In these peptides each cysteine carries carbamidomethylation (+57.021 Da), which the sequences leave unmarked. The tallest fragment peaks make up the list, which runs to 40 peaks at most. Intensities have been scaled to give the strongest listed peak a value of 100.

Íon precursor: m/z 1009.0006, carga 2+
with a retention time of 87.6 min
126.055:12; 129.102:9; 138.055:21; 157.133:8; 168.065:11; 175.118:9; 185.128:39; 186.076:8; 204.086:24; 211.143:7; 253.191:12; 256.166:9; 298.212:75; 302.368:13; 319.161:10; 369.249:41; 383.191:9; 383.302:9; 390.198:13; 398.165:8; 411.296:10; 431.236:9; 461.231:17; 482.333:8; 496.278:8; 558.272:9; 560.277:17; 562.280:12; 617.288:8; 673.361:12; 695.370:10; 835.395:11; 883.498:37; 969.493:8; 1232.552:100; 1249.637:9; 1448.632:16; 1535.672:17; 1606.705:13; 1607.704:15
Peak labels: {"y3 +GDK": 319.161, "y4 +A": 390.198, "y5 +A": 461.231, "y6 +T": 562.280, "y8 +CL": 835.395, "y12": 1232.552, "y14 +SE": 1448.632, "y15 +S": 1535.672, "y16 +A": 1606.705, "b2 +LA": 185.128, "b3 +L": 298.212, "b4 +L": 411.296, "b5 +A": 482.333, "y1-H2O": 129.102, "a2": 157.133, "a4": 383.302, "int(ALLA)": 369.249, "int(PQGD)": 398.165, "y16 M+1": 1607.704}
Rank 1: LALLASSEPQGDCLTAAGDK
Conf.: very high
Runners-up: none close
Modified residues: only the fixed ones | Elemental formula: C84H141N23O32S | Cleavages seen: 11 of 19 | Measured neutral mass: 2015.987 Da | Order not fixed by the main ion series: L1-A2, S7-E8, P9-D12, C13-L14, G18-K20

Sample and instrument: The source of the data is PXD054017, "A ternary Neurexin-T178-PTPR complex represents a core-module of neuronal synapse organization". The study covers Mus musculus and Rattus norvegicus. Proteins were cut into peptides with trypsin. For these spectra the fragmentation method was HCD.